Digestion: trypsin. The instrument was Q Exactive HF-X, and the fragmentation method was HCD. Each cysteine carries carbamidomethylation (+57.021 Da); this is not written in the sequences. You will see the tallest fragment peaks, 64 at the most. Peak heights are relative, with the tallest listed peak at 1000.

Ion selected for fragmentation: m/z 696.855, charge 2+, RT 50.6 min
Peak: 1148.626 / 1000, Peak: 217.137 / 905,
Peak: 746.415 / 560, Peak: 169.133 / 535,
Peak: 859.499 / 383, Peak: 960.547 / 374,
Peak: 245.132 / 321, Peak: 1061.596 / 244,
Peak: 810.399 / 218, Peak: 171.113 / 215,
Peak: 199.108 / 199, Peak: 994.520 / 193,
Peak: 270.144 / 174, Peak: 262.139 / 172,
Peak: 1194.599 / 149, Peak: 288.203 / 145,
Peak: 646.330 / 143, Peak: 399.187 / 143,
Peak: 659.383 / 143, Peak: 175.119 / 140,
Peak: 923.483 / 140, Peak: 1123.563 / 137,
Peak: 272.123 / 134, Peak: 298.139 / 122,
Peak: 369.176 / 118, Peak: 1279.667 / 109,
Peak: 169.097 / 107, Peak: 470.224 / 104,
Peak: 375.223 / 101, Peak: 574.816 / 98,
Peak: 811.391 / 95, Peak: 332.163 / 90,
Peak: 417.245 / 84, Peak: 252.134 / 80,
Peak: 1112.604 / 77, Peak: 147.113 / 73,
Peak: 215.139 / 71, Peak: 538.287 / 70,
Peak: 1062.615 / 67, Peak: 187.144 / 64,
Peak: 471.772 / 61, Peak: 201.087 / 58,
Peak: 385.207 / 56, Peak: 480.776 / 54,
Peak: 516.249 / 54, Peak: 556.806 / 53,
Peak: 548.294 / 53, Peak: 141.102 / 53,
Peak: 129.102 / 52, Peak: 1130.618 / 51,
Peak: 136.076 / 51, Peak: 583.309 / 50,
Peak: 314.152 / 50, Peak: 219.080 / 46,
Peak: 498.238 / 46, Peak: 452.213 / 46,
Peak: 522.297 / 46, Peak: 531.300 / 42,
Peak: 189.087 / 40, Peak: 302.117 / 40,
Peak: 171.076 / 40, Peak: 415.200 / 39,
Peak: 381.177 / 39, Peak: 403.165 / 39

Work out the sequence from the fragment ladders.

Precursor neutral mass is 1391.695 Da (m/z 696.855, charge state 2+).

Beginning at water plus a proton (19.018), read the y ions from the C-terminus:
y1 147.113: +128.095 = K
y2 262.139: +115.026 = D
y3 375.223: +113.084 = L/I
y4 538.287: +163.064 = Y
y(n) 810.399: +272.112 = a stretch of undetermined residues
y(n) 923.483: +113.084 = L/I
y(n) 994.520: +71.037 = A
y(n) 1123.563: +129.043 = E
y(n) 1194.599: +71.036 = A
From the last y ion up to MH+: 198.10 = a gap consistent with P + T

The b ions, taken from the N-terminus, build up from a proton (1.007):
b2 199.108: +198.101 = a gap consistent with P + T
b3 270.144: +71.036 = A
b4 399.187: +129.043 = E
b5 470.224: +71.037 = A
b6 583.309: +113.085 = L/I

Result: [gap 198.101]AEAL[gap 272.112]YLDK, incomplete where a mass is shown. L = Leu or Ile.

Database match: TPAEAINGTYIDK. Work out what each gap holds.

TP accounts for the 198.101 gap (calc. 198.100).
NGT accounts for the 272.112 gap (calc. 272.112).
Peptide mass: 1391.693 Da (calculated).

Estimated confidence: 0.99
Peak assignments:
* 129.102 = y1-H2O
* 136.076 = imm. Y
* 147.113 = y1
* 171.113 = a2
* 199.108 = b2
* 252.134 = b3-H2O
* 262.139 = y2
* 270.144 = b3
* 272.123 = int(AEA)
* 298.139 = int(PAE)
* 369.176 = int(PAEA)
* 375.223 = y3
* 381.177 = b4-H2O
* 385.207 = int(AEAI)
* 399.187 = b4
* 452.213 = b5-H2O
* 470.224 = b5
* 538.287 = y4
* 583.309 = b6
* 646.330 = y12++
* 810.399 = y7
* 923.483 = y8
* 994.520 = y9
* 1123.563 = y10
* 1194.599 = y11